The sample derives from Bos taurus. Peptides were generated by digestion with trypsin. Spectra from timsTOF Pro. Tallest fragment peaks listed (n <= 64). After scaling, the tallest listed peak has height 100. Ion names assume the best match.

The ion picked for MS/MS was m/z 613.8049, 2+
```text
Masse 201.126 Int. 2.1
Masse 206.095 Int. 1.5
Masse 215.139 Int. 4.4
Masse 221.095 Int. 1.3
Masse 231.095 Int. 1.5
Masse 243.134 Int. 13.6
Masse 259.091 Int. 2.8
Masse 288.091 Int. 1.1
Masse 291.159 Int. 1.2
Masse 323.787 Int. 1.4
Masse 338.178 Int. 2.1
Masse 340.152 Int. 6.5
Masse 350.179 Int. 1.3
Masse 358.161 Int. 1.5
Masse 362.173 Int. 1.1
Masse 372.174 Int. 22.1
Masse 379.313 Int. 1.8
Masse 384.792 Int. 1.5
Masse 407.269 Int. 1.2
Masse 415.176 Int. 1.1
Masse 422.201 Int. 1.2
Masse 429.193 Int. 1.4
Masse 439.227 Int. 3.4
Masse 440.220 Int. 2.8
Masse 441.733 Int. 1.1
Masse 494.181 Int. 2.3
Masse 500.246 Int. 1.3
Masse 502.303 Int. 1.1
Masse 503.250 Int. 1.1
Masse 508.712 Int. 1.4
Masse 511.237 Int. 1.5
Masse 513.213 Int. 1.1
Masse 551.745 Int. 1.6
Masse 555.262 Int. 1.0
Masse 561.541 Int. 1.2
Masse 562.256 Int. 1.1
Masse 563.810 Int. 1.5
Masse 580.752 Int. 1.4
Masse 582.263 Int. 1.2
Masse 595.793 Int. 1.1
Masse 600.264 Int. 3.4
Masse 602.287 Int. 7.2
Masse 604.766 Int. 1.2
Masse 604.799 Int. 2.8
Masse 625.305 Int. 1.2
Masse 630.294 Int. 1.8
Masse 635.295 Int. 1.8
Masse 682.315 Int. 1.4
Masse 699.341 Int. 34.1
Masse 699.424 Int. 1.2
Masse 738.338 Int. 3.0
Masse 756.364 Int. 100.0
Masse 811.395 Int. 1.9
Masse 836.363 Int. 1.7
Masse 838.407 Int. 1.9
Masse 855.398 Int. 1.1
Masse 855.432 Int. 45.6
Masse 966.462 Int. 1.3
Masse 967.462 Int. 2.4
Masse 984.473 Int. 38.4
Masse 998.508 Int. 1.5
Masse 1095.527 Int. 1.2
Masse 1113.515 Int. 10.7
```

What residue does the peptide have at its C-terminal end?
Residue: arginine (R).

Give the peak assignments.
338.178 = y2; 439.227 = y3; 602.287 = y4; 699.341 = y5; 350.179 = y5(2+); 756.364 = y6; 855.432 = y7; 984.473 = y8; 1113.515 = y9; 243.134 = b2; 372.174 = b3; 422.201 = y3-NH3; 682.315 = y5-NH3; 838.407 = y7-NH3; 966.462 = y8-H2O; 215.139 = a2; 604.799 = parent-H2O(2+); 231.095 = int(EE-CO); 259.091 = int(EE); 358.161 = int(EEV)

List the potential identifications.
LEEVGPYTYR
Confidence: 0.99

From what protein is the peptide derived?
SCARB2 protein (SCARB2, A6QQP4), residues 83 to 92.

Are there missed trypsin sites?
Zero.